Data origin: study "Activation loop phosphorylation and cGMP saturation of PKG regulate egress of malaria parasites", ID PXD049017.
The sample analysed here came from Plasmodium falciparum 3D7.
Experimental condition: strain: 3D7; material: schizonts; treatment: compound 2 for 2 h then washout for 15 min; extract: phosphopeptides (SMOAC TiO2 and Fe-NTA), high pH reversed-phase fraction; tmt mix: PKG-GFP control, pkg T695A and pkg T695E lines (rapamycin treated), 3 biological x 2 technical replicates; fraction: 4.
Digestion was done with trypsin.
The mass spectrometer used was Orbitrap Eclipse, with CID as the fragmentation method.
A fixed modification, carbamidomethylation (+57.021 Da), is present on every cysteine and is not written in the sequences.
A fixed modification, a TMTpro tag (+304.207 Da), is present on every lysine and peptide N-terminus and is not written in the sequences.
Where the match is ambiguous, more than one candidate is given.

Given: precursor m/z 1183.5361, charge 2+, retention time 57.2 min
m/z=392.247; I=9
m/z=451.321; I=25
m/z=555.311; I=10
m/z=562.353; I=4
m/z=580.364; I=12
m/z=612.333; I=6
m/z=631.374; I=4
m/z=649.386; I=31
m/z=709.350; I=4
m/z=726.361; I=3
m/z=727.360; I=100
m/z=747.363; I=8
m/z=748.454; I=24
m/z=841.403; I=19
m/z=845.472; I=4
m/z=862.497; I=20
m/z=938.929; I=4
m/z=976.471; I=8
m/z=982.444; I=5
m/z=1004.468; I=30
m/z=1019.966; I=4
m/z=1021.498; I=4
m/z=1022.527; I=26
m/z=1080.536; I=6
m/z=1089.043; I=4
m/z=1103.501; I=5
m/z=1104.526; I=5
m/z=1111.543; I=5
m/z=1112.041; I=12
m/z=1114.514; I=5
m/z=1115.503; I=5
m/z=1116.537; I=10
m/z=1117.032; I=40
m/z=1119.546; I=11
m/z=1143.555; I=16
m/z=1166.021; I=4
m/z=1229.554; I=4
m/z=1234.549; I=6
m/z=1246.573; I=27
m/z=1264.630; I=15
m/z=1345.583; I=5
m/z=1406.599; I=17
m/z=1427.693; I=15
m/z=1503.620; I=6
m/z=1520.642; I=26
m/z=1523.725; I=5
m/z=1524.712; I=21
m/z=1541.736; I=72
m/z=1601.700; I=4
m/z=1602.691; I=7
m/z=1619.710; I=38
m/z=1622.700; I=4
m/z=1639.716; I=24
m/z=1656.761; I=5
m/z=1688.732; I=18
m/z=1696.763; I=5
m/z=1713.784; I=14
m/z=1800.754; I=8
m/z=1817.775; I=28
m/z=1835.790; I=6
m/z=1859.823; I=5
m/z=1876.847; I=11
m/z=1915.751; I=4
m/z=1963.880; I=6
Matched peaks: 451.321 y(1) +K, 580.364 y(2) +E, 747.363 y(3) +S[+79.9663], 1234.549 y(7), 1639.716 y(10) +NYQ, 392.247 b(1) +S, 555.311 b(2) +Y, 612.333 b(3) +G, 727.360 b(4) +D, 841.403 b(5) +N, 1004.468 b(6) +Y, 1246.573 b(8) +QN, 1406.599 b(9) +C, 1520.642 b(10) +N, 1619.710 b(11) +V, 1915.751 b(13) +S[+79.9663]E, 562.353 y(2)-H2O, 649.386 y(3)-H3PO4, 748.454 y(4)-H3PO4, 862.497 y(5)-H3PO4, 1022.527 y(6)-H3PO4, 1264.630 y(8)-H3PO4, 1345.583 y(8)-NH3, 1427.693 y(9)-H3PO4, 1541.736 y(10)-H3PO4, 1622.700 y(10)-NH3, 1656.761 y(11)-H3PO4, 1713.784 y(12)-H3PO4, 1876.847 y(13)-H3PO4, 938.929 y(13)-H3PO4++, 709.350 b(4)-H2O, 1114.514 b(7)-H2O, 1115.503 b(7)-NH3, 1503.620 b(10)-NH3, 1601.700 b(11)-H2O, 1602.691 b(11)-NH3, 1688.732 b(12)-H3PO4, 1817.775 b(13)-H3PO4, 976.471 a(6)
Candidate peptides:
  SYGDNYQNCNVS[+79.9663]EK (confident, 99%)
Modified residues: phosphorylation on S12
Matched intensity: 77%
Bond coverage: 13 of 13
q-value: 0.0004
Species: Plasmodium falciparum
Neutral mass: 2365.058 Da